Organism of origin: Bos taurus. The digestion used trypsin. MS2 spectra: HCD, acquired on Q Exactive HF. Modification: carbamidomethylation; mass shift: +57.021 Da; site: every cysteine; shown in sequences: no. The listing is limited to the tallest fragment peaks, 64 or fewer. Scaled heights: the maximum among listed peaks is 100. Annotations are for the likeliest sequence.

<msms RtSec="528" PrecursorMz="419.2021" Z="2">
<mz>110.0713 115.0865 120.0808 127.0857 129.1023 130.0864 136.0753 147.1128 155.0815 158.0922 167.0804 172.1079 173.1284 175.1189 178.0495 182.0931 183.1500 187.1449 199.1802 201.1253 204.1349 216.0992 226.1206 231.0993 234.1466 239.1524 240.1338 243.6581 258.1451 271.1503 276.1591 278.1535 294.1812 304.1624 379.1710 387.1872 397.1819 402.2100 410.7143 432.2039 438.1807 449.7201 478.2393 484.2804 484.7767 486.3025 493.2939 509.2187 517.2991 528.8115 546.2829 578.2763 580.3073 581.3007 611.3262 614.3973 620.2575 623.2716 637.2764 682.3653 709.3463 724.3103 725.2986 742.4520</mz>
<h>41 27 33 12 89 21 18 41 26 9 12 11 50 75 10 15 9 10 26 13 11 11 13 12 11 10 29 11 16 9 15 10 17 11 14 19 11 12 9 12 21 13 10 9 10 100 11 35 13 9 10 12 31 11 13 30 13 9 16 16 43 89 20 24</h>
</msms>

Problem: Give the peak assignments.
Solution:
y1 147.1128
y2 278.1535
y3 438.1807
y4 509.2187
y5 637.2764
y6 724.3103
b2 201.1253
y1-H2O 129.1023
y1-NH3 130.0864
y5-NH3 620.2575
a2 173.1284

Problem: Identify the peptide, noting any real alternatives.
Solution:
- LSQACMK (confidence 0.99)

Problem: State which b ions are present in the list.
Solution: b2.

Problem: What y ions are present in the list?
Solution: y1, y2, y3, y4, y5 and y6.

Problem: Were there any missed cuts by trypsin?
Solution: No site was missed.